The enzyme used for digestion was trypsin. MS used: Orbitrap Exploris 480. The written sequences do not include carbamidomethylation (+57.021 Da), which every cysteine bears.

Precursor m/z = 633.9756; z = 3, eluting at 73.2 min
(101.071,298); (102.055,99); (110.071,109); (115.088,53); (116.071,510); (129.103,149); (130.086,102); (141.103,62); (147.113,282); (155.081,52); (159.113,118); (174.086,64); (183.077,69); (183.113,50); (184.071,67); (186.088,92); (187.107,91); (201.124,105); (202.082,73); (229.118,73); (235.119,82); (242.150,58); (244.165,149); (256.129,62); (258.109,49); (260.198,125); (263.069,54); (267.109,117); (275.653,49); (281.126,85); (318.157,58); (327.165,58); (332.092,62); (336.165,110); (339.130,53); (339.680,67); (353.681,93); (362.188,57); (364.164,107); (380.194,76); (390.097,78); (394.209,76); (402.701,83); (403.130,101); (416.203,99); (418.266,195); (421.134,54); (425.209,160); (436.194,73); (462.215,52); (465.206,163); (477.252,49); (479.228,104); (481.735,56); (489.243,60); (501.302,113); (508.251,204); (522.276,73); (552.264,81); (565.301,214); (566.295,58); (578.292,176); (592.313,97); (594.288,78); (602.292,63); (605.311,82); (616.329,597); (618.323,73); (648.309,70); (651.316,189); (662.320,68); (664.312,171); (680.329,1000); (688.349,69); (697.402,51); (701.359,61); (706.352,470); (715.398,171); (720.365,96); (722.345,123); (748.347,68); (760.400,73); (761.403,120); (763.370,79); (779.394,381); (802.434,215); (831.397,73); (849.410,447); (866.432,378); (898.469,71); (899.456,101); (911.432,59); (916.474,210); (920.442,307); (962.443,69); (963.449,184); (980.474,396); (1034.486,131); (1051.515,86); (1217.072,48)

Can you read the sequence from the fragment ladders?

Precursor at m/z 633.9756 and 3+, hence neutral mass 1898.905 Da.

Reading the y ions from the C-terminus, with water plus a proton (19.018) as the start:
y1 147.113: +128.095 = K
y2 260.198: +113.085 = L/I
y4 418.266: +158.068 = possibly A + S, or G + T (order not shown)
y5 565.301: +147.035 = M(+15.99)
y6 680.329: +115.028 = D
y7 779.394: +99.065 = V
y8 866.432: +87.038 = S
y9 980.474: +114.042 = N
y10 1051.515: +71.041 = A
What remains between the final y ion and the whole peptide (MH+)? 848.40 = an unresolved gap

b series, N-terminal end first, starting from the mass of a proton (1.007):
b? 336.165: +335.158 = an unresolved gap
b? 465.206: +129.041 = E
b? 578.292: +113.086 = L/I
b? 706.352: +128.060 = Q
b? 849.410: +143.058 = E(+14.02)
b? 920.442: +71.032 = A
b? 1034.486: +114.044 = N

These singly charged ions give only part of the sequence: <gap 335.158>ELQE[Methyl]ANSVDM[Oxidation]<gap 158.068>LK. L stands for leucine or isoleucine, which have the same mass.

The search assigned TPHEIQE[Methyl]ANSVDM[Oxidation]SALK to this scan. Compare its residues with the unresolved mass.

335.158 = TPH (calculated 335.159)
158.068 = SA (calculated 158.069)
Whole peptide: calculated 1898.904 Da, measured 1898.905.

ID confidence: 0.90
Peak labels: y1 = 147.113; y2 = 260.198; y4 = 418.266; y5 = 565.301; y6 = 680.329; y7 = 779.394; y8 = 866.432; y9 = 980.474; y10 = 1051.515; b3 = 336.165; b4 = 465.206; b5 = 578.292; b6 = 706.352; b6 2+ = 353.681; b7 = 849.410; b7 2+ = 425.209; b8 = 920.442; b9 = 1034.486; y1-H2O = 129.103; y1-NH3 = 130.086; y4-NH3 2+ = 201.124; y5-CH4SO = 501.302; y6-CH4SO = 616.329; y6-H2O = 662.320; y7-CH4SO = 715.398; y8-CH4SO = 802.434; y9-CH4SO = 916.474; y9-NH3 = 963.449; y9-H2O 2+ = 481.735; b3-H2O = 318.157; b6-H2O = 688.349; b7-H2O = 831.397; b7-H2O 2+ = 416.203; b10-H2O 2+ = 552.264; b11-NH3 2+ = 602.292; internal SV-CO = 159.113; internal NS-CO = 174.086; internal NS-H2O = 184.071; internal AN = 186.088; internal SV = 187.107; internal NS = 202.082; internal PH = 235.119; internal IQ = 242.150; internal DM[Oxidation] = 263.069; internal HE = 267.109; internal PHE = 364.164; internal HEI = 380.194; internal HEIQ = 508.251; Imm-Q = 101.071; Imm-E = 102.055; Imm-H = 110.071